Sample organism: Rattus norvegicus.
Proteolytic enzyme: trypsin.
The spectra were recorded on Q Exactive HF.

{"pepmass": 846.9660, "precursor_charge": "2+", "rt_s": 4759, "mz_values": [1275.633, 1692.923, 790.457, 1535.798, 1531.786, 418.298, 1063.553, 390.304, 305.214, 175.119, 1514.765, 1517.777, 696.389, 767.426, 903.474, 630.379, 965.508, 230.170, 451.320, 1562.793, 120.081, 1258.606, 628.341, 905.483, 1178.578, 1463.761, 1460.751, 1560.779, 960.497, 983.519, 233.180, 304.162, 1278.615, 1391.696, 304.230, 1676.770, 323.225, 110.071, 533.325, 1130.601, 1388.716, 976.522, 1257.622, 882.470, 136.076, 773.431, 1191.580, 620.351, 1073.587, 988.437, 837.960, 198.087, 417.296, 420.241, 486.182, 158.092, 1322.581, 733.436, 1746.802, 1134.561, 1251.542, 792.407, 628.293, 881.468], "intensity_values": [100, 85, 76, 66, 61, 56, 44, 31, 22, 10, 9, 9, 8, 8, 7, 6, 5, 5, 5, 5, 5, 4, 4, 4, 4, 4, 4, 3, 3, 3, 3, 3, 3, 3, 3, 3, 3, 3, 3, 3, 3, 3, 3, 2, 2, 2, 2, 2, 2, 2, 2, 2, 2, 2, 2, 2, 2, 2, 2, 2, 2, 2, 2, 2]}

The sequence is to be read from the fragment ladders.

Converting the precursor at m/z 846.9660 (2+) to neutral mass gives 1691.917 Da.

y series, read from the C-terminus, starting from water plus a proton (19.018):
y1 175.119: +156.101 = R
y ion 620.351: +445.232 = a gap, not read here
y ion 733.436: +113.085 = L/I
y ion 790.457: +57.021 = G
y ion 905.483: +115.026 = D
y ion 976.522: +71.039 = A
y ion 1063.553: +87.031 = S
y ion 1178.578: +115.025 = D
y ion 1275.633: +97.055 = P
Gap between the last y ion and the whole peptide (MH+): 417.29 = L/I with the terminal +304.21

b ions in order from the N-terminus, measured from a proton (1.007):
b1 418.298: +417.291 = L/I with the terminal +304.21
b3 630.379: +212.081 = perhaps D + P (order unknown)
b ion 903.474: +273.095 = perhaps C(+57.02) + L/I, or S + W (order unknown)
b ion 960.497: +57.023 = G
b ion 1073.587: +113.090 = L/I
b ion 1130.601: +57.014 = G

b 1130.601 plus y 175.119 differs from the neutral mass plus two protons by 388.21 = a gap, not read here

From these steps alone: (tmtpro)-LPDSADGLG<388.21>R. Each L may be isoleucine.

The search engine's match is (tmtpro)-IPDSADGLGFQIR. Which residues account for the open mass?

FQI weighs 388.211, for the gap of 388.21.
Whole peptide: calculated 1691.917 Da, measured 1691.917.

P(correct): 99%
Fragment annotation:
  120.081 imm. F
  158.092 y1-NH3+
  175.119 y1+
  305.214 cleaved tag
  390.304 a1+
  418.298 b1+
  486.182 int. PDSAD
  620.351 y5+
  630.379 b3+
  733.436 y6+
  773.431 y7-NH3+
  790.457 y7+
  837.960 p-H2O++
  903.474 b6+
  905.483 y8+
  960.497 b7+
  976.522 y9+
  1063.553 y10+
  1073.587 b8+
  1130.601 b9+
  1178.578 y11+
  1257.622 y12-H2O+
  1258.606 y12-NH3+
  1275.633 y12+
  1692.923 p+
Probably mixed in: (tmtpro)-DLYANTVLSGGTTM(ox)YPGIADR [z=3] - b2+ 533.325, y6+ 628.341, b3+ 696.389, b4+ 767.426, b5+ 881.468